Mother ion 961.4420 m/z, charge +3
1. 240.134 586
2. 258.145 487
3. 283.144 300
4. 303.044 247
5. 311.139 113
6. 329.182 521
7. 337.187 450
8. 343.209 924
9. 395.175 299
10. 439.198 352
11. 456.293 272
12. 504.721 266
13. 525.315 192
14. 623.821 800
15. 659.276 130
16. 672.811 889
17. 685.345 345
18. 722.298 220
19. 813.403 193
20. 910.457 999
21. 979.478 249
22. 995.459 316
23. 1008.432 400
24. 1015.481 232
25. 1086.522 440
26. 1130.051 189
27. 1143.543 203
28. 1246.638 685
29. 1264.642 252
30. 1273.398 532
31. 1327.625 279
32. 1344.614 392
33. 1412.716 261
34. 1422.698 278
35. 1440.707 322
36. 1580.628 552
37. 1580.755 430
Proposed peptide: ASVAVSSFEHAGPSLPGLS[Phospho]PGAC[Carbamidomethyl]S[Phospho]LPAR
Estimated probability: 90%
Chemical formula: C118H190N34O44P2S | Theoretical neutral mass: 2881.2871 Da | Explained intensity: 58% | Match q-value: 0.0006 | From protein: Rho guanine nucleotide exchange factor 40 (ARHGEF40, Q8TER5) | Residues: 1420-1447 | Organism: Homo sapiens | Neutral mass: 2881.304 Da
Assignments: 240.134 is b3-H2O, 258.145 is b3, 329.182 is b4, 343.209 is y3, 456.293 is y4, 504.721 is y9++, 525.315 is y5-H3PO4, 672.811 is y13-H3PO4++, 685.345 is y6-H3PO4, 813.403 is y8-H3PO4, 910.457 is y9-H3PO4, 1008.432 is y9, 1015.481 is b10, 1086.522 is b11, 1143.543 is b12, 1327.625 is b14, 1344.614 is y13-H3PO4, 1412.716 is a15, 1422.698 is b15-H2O, 1440.707 is b15

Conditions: Biological source: Homo sapiens. Conditions of this sample: strain: U2OS; material: cells; genotype: stable HA-RelA expression; treatment: vehicle (DMSO); dose: 0.1% DMSO; time: 120 min; medium: DMEM with 10% FBS; extract: anti-HA RelA immunoprecipitation, TiO2 phosphopeptide enrichment. Digestion of the proteins employed trypsin. Fragmentation: HCD; instrument: Q Exactive HF.